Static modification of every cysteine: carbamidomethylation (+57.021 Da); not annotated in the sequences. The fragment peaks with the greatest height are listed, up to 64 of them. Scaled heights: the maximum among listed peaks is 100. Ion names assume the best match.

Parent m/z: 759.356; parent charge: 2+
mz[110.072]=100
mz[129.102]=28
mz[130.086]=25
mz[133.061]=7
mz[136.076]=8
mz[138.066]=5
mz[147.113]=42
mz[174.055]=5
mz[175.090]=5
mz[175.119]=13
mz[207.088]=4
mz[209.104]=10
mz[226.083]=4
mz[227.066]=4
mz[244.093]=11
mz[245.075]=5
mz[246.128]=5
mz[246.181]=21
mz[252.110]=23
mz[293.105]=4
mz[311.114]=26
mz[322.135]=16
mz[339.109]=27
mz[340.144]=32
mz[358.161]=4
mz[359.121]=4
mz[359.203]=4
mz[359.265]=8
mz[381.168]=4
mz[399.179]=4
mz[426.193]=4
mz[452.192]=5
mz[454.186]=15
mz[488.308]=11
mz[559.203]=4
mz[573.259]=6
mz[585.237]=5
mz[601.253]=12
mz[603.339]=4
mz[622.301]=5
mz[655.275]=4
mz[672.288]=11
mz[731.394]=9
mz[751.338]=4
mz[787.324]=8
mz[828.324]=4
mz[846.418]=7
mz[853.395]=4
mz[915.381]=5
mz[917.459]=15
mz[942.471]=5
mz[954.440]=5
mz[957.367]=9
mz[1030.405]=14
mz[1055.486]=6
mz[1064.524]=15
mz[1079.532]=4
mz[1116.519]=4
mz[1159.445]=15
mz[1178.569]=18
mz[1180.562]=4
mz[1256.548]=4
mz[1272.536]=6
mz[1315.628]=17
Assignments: 147.113 y1, 246.181 y2, 359.265 y3, 488.308 y4, 603.339 y5, 731.394 y6, 846.418 y7, 917.459 y8, 1064.524 y9, 1178.569 y10, 1315.628 y11, 340.144 b3, 454.186 b4, 601.253 b5, 672.288 b6, 787.324 b7, 915.381 b8, 1030.405 b9, 1159.445 b10, 1272.536 b11, 129.102 y1-H2O, 130.086 y1-NH3, 322.135 b3-H2O, 175.090 a2, 426.193 a4, 573.259 a5, 209.104 int. AH, 227.066 int. DE-H2O, 244.093 int. DQ, 245.075 int. DE, 252.110 int. HN, 358.161 int. DEL, 359.121 int. DQD, 399.179 int. HNF, 110.072 immonium H
Best candidate: MAHNFADQDELVK - 99%
Matched intensity: 73%
Measured neutral mass: 1516.697 Da
Stretches of unproven order: M1-A2

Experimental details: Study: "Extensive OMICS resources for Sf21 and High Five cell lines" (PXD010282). Organisms in this study: Spodoptera frugiperda and Trichoplusia ni. The sample: strain: Sf21; material: cells; extract: tryptic peptides, high pH reversed-phase prefractionated; method: MaxQuant Andromeda peak list, HCD FTMS. Digestion enzyme: trypsin. Fragments with a clear isotope pattern were recalculated as singly charged ions.